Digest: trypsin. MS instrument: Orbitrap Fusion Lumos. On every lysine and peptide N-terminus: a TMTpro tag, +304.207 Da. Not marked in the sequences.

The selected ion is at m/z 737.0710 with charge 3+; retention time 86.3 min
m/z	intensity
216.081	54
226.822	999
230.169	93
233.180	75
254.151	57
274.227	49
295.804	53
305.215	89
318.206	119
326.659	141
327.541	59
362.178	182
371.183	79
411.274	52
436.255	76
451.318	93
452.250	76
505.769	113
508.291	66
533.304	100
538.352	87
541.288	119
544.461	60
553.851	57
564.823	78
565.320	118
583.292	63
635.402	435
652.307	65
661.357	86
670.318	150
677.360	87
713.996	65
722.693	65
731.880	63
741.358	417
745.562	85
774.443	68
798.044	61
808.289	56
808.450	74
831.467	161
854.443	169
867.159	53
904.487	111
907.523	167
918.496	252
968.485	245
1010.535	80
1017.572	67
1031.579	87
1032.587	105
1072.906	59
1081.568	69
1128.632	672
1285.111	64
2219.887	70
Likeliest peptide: M[Oxidation]MSALNLPLSGIQSTLGR
Posterior probability: 0.50
Close rivals: MM[Oxidation]SALNLPLSGIQSTLGR (0.45)
The site of the modification is ambiguous.
Precursor neutral mass: 2208.191 Da
Assigned peaks, taking the likeliest candidate: 305.22 (cleaved tag) | 452.25 (b1) | 533.30 (y5) | 564.82 (y11^2) | 583.29 (b2) | 652.31 (b3-H2O) | 661.36 (y6) | 670.32 (b3) | 677.36 (b4-CH4SO) | 741.36 (b4) | 774.44 (y7) | 831.47 (y8) | 854.44 (b5) | 904.49 (b6-CH4SO) | 918.50 (y9) | 968.49 (b6) | 1017.57 (b7-CH4SO) | 1031.58 (y10) | 1032.59 (y10+i) | 1081.57 (b7) | 1128.63 (y11)